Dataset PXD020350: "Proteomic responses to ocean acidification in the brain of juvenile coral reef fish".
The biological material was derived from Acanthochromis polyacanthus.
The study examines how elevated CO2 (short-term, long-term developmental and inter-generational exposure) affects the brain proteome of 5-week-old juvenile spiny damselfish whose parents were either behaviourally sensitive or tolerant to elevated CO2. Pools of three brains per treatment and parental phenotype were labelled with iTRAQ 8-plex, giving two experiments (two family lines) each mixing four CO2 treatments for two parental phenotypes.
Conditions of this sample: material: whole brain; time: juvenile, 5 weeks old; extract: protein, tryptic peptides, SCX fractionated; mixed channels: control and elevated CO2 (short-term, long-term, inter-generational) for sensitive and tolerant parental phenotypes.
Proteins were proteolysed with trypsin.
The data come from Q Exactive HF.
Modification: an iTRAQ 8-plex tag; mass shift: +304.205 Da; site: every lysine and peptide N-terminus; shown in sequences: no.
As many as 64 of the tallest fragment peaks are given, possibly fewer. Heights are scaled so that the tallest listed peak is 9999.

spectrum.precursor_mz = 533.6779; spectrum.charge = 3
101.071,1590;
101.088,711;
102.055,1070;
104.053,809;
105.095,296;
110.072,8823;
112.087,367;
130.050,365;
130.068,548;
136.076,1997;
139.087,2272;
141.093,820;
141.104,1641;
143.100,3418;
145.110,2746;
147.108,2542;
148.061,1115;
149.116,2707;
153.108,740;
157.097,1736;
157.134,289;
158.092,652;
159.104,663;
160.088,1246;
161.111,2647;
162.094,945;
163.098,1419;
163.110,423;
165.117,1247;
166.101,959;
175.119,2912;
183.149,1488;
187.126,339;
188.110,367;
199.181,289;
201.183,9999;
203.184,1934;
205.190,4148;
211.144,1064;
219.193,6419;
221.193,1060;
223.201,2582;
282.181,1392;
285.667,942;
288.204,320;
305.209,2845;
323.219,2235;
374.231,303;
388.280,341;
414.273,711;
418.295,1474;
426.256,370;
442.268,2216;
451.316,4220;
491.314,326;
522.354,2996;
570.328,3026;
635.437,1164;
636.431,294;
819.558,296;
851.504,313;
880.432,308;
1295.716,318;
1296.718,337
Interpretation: HQPLAIIAK (prob. 0.99)
Modifications: only the fixed ones
Formula: C60[13C]14H127N19[15N]2O17
Theoretical neutral mass: 1598.0129 Da
Intensity explained: 29%
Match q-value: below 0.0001
From protein: Transketolase (A0A3Q1EX22)
Neutral mass: 1598.012 Da
Order taken from the database: P3-L4
Peak assignments:
Imm-Q	101.071
Imm-H	110.072
int PLA	282.181
b2(2+)	285.667
cleaved tag	305.209
a1	414.273
b5(2+)	426.256
b1	442.268
y1	451.316
y2	522.354
b2	570.328
y3	635.437
y5	819.558
b5	851.504